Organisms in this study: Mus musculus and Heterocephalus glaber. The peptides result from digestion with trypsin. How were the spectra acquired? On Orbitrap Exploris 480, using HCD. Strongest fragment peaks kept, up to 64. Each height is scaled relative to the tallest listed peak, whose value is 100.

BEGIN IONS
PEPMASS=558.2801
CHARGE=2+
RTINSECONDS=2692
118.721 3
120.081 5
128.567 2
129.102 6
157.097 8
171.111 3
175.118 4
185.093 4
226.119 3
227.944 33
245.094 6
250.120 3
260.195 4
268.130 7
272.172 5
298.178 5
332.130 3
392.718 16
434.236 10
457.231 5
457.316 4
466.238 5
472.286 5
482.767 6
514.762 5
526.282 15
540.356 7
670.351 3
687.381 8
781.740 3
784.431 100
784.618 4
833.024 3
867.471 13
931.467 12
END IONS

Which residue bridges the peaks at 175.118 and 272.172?
They sit 97.054 apart, and that matches proline (P) (residue mass 97.053).

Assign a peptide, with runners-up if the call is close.
SPM[+15.9949]PQSSLPR
Probability correct: 0.99

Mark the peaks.
mz,ion
784.431,y7
392.718,y7^2+
526.282,parent-64^2+
867.471,y8-64
931.467,y8
434.236,y8-64^2+
157.097,a2
687.381,y6
268.130,b3-64
482.767,y9-64^2+
245.094,PM[+15.9949] internal
466.238,y8^2+
298.178,SLP internal
514.762,y9^2+
472.286,y4
272.172,y2
457.231,y8-18^2+
185.093,b2
175.118,y1
670.351,y6-17
226.119,PQ internal
332.130,b3

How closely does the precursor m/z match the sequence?
Taking 558.2793 as the calculated m/z, the error equals +1.4 ppm.

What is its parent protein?
sn-1-specific diacylglycerol lipase ABHD11 (Abhd11, A0AAX6NYW6, Heterocephalus glaber), residues 154 to 163; number of other genes with the same peptide: 1.

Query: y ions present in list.
y1, y2, y4, y6, y7, y8 and y9.

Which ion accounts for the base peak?
Identity of m/z 784.431: y7 - the last 7 residues (PQSSLPR), charge 1+.